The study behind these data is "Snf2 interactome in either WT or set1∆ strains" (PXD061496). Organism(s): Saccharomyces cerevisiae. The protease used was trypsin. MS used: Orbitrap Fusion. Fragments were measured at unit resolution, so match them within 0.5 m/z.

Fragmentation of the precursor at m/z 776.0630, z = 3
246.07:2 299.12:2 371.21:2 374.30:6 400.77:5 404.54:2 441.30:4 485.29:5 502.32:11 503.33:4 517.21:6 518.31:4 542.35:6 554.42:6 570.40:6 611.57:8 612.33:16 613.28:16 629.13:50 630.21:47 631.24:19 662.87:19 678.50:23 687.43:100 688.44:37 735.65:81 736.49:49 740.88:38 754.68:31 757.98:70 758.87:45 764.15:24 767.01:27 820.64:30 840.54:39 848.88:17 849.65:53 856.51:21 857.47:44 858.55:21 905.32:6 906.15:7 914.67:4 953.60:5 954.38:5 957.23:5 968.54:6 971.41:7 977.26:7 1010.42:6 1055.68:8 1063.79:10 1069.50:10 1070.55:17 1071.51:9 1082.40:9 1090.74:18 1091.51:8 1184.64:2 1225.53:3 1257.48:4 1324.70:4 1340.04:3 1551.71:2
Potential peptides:
- SLNSNININ[+0.9840]VNNNNIGQQQVK (confidence 30%)
- SLN[+0.9840]SNININVNNNNIGQQQVK (confidence 30%)
- SLNSN[+0.9840]ININVNNNNIGQQQVK (confidence 20%)
- SLNSNIN[+0.9840]INVNNNNIGQQQVK (confidence 15%)
Taxon: Saccharomyces cerevisiae
Precursor neutral mass: 2325.167 Da
Fragment matches under the best match:
ion	m/z
y2	246.07
y3	374.30
y7(2+)	400.77
y4-17	485.29
y4	502.32
y4+i	503.33
b6-17 or y5-18	612.33
y11(2+) or b6	629.13
y12(2+)	678.50
y6	687.43
y6+i	688.44
y13(2+)	735.65
b14(2+)	764.15
b15(2+)	820.64
b16(2+)	848.88
y15(2+)	849.65
b8	856.51
y16(2+)	906.15
y8	914.67
b9-18	953.60
b9	971.41
b18(2+)	977.26
y19(2+)	1063.79
b10	1070.55
b10+i	1071.51
b20(2+)	1090.74
b11	1184.64